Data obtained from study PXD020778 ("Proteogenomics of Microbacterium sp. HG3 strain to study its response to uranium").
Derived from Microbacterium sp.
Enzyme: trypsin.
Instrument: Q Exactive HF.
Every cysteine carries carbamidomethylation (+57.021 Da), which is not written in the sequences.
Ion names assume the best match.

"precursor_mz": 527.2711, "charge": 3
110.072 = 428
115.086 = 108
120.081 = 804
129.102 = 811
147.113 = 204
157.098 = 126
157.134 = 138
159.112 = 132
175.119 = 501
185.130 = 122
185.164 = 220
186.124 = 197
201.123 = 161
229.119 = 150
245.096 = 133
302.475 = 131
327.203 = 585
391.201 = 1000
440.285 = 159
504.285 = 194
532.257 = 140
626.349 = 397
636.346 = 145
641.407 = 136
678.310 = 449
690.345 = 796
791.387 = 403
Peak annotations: 120.081 = imm(F), 129.102 = y1-18, 147.113 = y1, 157.098 = internal VG, 186.124 = b2, 201.123 = internal DI-28, 229.119 = internal DI, 245.096 = internal PM[+15.9949], 327.203 = y3-64, 391.201 = y3, 440.285 = y4-64, 504.285 = y4, 626.349 = y6-64, 678.310 = b6, 690.345 = y6, 791.387 = b7
Best match: GKTEFDIVGELPM[+15.9949]K [near certain, 99%]
Modifications: oxidation on M13
Elemental formula: C70H114N16O23S
Calculated mass: 1578.7963 Da
Precursor error: -3.1 ppm
Explained intensity: 75%
Cleavages seen: 7 of 13
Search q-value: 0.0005
Protein match: Alanine--tRNA ligase (alaS, A0AAD3X4U3)
Residues: 213-226